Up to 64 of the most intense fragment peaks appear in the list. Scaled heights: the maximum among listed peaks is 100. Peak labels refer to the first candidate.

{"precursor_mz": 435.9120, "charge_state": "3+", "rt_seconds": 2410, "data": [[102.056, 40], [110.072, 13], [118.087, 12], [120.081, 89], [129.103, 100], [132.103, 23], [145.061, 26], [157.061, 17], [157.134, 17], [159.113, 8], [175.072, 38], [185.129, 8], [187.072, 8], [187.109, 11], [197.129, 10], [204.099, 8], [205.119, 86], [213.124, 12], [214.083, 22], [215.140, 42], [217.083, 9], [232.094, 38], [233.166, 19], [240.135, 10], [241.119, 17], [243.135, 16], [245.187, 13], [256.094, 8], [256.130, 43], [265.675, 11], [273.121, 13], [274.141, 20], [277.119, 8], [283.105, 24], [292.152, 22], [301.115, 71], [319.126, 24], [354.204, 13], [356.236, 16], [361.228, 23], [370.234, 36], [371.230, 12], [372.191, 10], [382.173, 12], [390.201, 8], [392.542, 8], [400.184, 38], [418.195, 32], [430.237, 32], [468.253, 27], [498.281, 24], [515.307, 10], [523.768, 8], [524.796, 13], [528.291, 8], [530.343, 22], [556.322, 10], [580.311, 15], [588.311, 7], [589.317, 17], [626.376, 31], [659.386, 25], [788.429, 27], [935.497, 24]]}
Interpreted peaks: 132.103: y1, 530.343: y4, 265.675: y4^2, 659.386: y5, 788.429: y6, 935.497: y7, 468.253: y7^2, 524.796: y8^2, 589.317: y9^2, 371.230: b3, 523.768: b8^2, 580.311: y9-18^2, 240.135: b2-18, 241.119: b2-17, 354.204: b3-17, 430.237: p-17^3, 372.191: ELF-18 internal, 390.201: ELF internal, 528.291: ENRK internal, 102.056: imm(E), 120.081: imm(F)
Putative IDs:
#1 KELFEENRKL | firm, 99%
Calculated mass: 1304.7089 Da | Error: +4.1 ppm | Share of listed intensity explained: 31% | Backbone bonds with an ion: 8 of 9 | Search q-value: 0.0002 | Source protein: Protein TASOR (TASOR, Q9UK61)

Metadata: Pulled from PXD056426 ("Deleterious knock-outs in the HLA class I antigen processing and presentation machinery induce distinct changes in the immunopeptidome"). Source species: Homo sapiens. Enzyme: none (no digestion step). The measurements used Q Exactive HF as the mass spectrometer and HCD for fragmentation.